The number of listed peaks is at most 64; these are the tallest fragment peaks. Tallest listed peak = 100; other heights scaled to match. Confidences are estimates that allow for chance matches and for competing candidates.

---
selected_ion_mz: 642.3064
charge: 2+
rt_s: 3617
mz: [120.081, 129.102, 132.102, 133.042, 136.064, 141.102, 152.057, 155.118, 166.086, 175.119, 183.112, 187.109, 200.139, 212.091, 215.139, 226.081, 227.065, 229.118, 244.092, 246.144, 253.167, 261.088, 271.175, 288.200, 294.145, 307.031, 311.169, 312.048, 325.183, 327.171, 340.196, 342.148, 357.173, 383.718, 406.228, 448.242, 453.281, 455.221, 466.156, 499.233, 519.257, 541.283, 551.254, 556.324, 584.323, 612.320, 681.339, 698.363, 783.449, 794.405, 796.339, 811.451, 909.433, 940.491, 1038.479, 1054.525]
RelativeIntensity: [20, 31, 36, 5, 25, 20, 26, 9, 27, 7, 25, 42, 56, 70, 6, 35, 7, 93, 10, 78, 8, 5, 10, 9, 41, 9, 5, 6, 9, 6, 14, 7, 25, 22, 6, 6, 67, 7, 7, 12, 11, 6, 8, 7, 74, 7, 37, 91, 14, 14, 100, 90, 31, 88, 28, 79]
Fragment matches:
ion	m/z
y1	132.102
y2	246.144
b2	200.139
b3	271.175
b5	551.254
b7	796.339
b8	909.433
b8++	455.221
b9	1038.479
y2-NH3	229.118
y3-H2O	357.173
b2-NH3	183.112
b3-H2O	253.167
b4-H3PO4	340.196
b5-H3PO4	453.281
b6-H3PO4	584.323
b7-H3PO4	698.363
b8-H3PO4	811.451
b8-H3PO4++	406.228
b9-H3PO4	940.491
b10-H3PO4	1054.525
int. EN-H2O	226.081
int. EN	244.092
Putative peptide: KAAS[+79.9663]LMNLENI
Est. probability: 99%
Mods: phosphorylation on S4
Chemical formula: C51H91N14O20PS
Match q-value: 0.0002
Species: Homo sapiens
Neutral mass: 1282.598 Da
Order taken from the database: K1-A2, S4-L5, M6-N7

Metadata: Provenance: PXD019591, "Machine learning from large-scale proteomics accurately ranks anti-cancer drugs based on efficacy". Sample: Homo sapiens. The sample: material: cancer cell line. The digesting enzyme was trypsin. Spectra from Q Exactive Plus.